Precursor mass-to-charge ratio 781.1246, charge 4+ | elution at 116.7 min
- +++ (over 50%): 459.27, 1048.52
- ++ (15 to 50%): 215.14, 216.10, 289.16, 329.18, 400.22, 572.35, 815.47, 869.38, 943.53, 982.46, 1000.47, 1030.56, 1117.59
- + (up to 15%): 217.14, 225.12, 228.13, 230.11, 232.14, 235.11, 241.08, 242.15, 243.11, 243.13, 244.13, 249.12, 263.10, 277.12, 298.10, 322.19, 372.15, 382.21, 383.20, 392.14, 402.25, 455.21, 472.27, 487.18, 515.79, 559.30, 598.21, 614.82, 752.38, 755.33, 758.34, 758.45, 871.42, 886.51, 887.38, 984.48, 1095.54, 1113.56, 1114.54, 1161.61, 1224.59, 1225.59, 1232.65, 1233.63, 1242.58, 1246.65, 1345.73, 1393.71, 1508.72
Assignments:
| m/z | ion |
|---|---|
| 232.14 | y2 |
| 289.16 | y3 |
| 402.25 | y4 |
| 459.27 | y5 |
| 572.35 | y6 |
| 758.45 | y7 |
| 815.47 | y8 |
| 886.51 | y9 |
| 943.53 | y10 |
| 472.27 | y10^2 |
| 1030.56 | y11 |
| 515.79 | y11^2 |
| 1117.59 | y12 |
| 559.30 | y12^2 |
| 1246.65 | y13 |
| 1393.71 | y14 |
| 1508.72 | y15 |
| 243.13 | b2 |
| 887.38 | b7 |
| 1000.47 | b8 |
| 1113.56 | b9 |
| 1242.58 | b10 |
| 614.82 | y13-H2O^2 |
| 225.12 | b2-H2O |
| 455.21 | b4-H2O |
| 755.33 | b6-H2O |
| 869.38 | b7-H2O |
| 982.46 | b8-H2O |
| 1095.54 | b9-H2O |
| 1224.59 | b10-H2O |
| 1225.59 | b10-NH3 |
| 215.14 | a2 |
| 216.10 | internal SGA |
| 228.13 | internal NL |
| 235.11 | internal DF-CO |
| 243.11 | internal GGQ |
| 244.13 | internal GK[Carboxymethyl] |
| 249.12 | internal FE-CO |
| 263.10 | internal DF |
| 277.12 | internal FE |
| 372.15 | internal EGGQ |
| 392.14 | internal EDF |
Rank 1: EIETYHNLLEGGQEDFESSGAGK[Carboxymethyl]IGLGGR
Certainty: 75%
Runners-up: none of these, 25%
Observed mass: 3120.469 Da

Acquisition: The protease used was trypsin. Spectra were acquired by HCD fragmentation; the instrument was Q Exactive Plus.